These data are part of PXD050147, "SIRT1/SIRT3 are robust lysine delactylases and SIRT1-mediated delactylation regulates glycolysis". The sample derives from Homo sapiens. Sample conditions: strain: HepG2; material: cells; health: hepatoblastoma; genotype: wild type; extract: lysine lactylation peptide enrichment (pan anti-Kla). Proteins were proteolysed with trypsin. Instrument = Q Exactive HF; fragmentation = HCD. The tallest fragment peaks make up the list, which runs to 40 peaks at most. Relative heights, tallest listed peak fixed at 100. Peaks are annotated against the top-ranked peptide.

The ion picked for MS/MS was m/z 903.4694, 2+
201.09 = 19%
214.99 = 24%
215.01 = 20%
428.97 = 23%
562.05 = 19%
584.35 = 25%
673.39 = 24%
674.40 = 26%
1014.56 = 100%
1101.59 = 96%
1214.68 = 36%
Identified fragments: y8 at 1014.56, y9 +S at 1101.59, y10 +L at 1214.68, internal EA at 201.09
Rank 1: VEAEYLSPLDK[Lactyl]SQVR
Reliability: outside chance
Neutral mass: 1804.924 Da